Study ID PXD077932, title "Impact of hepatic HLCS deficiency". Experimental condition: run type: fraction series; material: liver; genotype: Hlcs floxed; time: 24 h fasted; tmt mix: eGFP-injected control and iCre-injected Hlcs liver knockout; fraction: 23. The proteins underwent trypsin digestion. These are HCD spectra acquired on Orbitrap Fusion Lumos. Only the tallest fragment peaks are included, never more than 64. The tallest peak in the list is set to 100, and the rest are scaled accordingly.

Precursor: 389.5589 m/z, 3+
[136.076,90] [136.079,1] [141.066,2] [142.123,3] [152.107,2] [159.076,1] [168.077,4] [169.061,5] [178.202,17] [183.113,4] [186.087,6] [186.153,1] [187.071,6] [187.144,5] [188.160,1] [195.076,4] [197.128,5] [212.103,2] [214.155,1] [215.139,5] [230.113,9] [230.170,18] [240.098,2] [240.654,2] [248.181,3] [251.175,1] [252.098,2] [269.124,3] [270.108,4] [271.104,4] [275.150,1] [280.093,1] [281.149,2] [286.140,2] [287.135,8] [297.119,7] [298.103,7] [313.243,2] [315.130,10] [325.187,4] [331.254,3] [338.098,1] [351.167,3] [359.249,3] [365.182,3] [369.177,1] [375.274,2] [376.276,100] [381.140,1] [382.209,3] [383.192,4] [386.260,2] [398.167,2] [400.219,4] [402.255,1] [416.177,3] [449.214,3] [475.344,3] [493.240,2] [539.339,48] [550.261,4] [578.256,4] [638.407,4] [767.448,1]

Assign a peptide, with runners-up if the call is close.
LTQGEVYK(tmt), 99%

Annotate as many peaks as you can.
y1	376.276
y2	539.339
y3	638.407
y4	767.448
b2	215.139
b4	400.219
y1-NH3	359.249
b2-H2O	197.128
b3-H2O	325.187
b4-H2O	382.209
b4-NH3	383.192
a2	187.144
internal-GE-CO	159.076
internal-GE-H2O	169.061
internal-QG	186.087
internal-GE	187.071
internal-TQ-H2O	212.103
internal-TQ	230.113
internal-TQG-H2O	269.124
internal-GEV	286.140
internal-TQG	287.135
internal-QGE-H2O	297.119
internal-QGE	315.130
internal-TQGE	416.177
imm(Y)	136.076
intact tag	230.170

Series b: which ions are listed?
b2 and b4.